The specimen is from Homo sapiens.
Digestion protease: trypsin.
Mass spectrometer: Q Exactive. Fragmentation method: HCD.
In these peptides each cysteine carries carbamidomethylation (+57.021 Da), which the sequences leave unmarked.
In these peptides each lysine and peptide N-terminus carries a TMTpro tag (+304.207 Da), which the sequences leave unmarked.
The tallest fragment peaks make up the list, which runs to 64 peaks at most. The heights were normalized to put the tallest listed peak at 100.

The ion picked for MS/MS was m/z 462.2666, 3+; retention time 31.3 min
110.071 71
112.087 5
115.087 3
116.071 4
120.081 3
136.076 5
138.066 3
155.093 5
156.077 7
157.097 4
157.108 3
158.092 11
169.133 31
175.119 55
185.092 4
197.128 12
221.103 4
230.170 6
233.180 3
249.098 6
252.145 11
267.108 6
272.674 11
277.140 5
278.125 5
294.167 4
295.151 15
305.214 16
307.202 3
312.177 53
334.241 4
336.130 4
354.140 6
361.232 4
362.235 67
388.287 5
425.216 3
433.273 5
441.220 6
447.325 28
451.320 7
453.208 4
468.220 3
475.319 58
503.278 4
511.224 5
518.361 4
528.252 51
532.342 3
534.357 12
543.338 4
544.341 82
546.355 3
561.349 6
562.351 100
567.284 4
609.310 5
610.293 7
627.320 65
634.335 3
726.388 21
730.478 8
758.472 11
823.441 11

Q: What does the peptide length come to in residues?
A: 10 residues.

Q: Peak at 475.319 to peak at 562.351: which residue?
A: The interval measures 87.032 and matches serine (S), residue mass 87.032.

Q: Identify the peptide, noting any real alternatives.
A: GISPVVSEHR
Certainty: 0.99

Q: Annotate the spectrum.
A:
ion	m/z
Imm-H	110.07
Imm-R-NH3	112.09
int(SP-CO)	157.10
y1-H2O	157.11
y1-NH3	158.09
int(PV-CO)	169.13
y1	175.12
int(SP)	185.09
int(PV)	197.13
int(EH-H2O)	249.10
int(EH)	267.11
y2-H2O	294.17
y2-NH3	295.15
tag ion	305.21
y2	312.18
a1	334.24
int(SEH-H2O)	336.13
int(SEH)	354.14
b1	362.24
y3	441.22
a2	447.33
int(VSEH)	453.21
b2	475.32
y9-H2O++	503.28
y4-NH3	511.22
y4	528.25
a3	534.36
b3-H2O	544.34
b3	562.35
y5-H2O	609.31
y5-NH3	610.29
y5	627.32
y6	726.39
a5	730.48
b5	758.47
y7	823.44

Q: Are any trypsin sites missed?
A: Missed sites: 0.